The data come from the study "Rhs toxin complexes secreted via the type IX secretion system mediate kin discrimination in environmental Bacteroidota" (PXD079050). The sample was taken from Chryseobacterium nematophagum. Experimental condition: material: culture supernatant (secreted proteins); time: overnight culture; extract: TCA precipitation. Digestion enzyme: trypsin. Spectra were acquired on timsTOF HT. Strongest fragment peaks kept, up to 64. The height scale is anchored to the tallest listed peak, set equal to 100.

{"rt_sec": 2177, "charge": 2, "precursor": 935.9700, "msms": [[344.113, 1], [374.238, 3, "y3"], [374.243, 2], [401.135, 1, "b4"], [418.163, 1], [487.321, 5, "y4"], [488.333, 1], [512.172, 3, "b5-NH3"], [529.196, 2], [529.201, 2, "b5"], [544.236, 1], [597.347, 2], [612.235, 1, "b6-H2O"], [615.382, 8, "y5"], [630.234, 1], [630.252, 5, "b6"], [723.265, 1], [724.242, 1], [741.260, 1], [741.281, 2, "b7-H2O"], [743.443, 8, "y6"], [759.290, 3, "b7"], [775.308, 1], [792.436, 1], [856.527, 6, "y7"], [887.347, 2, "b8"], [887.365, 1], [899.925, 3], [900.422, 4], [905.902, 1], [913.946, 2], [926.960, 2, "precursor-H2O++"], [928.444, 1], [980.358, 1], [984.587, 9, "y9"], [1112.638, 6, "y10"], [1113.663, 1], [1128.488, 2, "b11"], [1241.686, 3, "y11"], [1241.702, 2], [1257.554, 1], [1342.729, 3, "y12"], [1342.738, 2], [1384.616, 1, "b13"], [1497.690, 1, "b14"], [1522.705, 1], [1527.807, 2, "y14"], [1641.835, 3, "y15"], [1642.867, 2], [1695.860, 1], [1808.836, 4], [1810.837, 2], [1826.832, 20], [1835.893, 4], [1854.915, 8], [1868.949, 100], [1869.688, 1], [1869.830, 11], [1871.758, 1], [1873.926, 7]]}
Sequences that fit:
  NDNGQTEQGALQQLNIK [0.99]
Elemental formula: C76H127N25O30
Monoisotopic mass: 1869.9181 Da
Precursor error: +3.9 ppm
Matched intensity: 29%
Backbone bonds with an ion: 12 of 16
Neutral mass: 1869.925 Da
Residues the ladder does not order: N1-D2, G9-A10, N15-K17